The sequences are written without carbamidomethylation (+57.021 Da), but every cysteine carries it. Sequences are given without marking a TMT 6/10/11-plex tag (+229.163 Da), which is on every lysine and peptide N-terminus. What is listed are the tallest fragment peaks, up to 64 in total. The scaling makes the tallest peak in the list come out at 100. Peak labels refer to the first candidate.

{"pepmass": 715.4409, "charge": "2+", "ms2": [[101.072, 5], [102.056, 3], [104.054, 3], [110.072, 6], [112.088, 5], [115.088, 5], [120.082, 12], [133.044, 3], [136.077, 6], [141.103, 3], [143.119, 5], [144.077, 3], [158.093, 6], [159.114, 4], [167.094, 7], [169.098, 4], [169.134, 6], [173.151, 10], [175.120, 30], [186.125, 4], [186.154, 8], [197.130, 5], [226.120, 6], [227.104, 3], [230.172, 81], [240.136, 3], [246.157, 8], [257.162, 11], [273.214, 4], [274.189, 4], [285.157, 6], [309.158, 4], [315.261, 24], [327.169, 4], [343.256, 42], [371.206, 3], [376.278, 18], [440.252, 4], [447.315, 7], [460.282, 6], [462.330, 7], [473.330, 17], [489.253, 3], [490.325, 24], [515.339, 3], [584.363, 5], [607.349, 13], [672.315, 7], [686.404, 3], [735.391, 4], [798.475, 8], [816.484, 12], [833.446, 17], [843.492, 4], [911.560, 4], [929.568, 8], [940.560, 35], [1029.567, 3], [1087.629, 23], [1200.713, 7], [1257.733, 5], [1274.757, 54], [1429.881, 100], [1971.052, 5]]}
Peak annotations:
  101.072 imm. Q
  112.088 imm. R-NH3
  120.082 imm. F
  158.093 y1-NH3
  175.120 y1
  230.172 intact tag
  257.162 y2-NH3
  274.189 y2
  309.158 int PQT-H2O
  315.261 a1
  327.169 int PQT
  343.256 b1
  371.206 y3-NH3
  440.252 int PQTL
  462.330 a2
  490.325 b2
  798.475 b5-H2O
  816.484 b5
  911.560 b6-H2O
  929.568 b6
  940.560 y8
  1087.629 y9
  1429.881 prec
Peptide: LFPQTLINVR
Match confidence: 0.99
Mods: only the fixed ones
Mass error: +1.2 ppm
Explained intensity: 60%
Source protein: Phosphoglucosamine mutase (glmM, Q0K8Y7)
Position in protein: 372-381
Organism: Cupriavidus necator

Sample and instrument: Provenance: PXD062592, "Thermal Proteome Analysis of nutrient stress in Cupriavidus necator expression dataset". This sample is of Cupriavidus necator H16 origin. Experimental condition: strain: H16; material: cells. The digestion used trypsin. Instrument for these spectra: Q Exactive. The software merged each recognised isotope cluster into one peak at charge 1.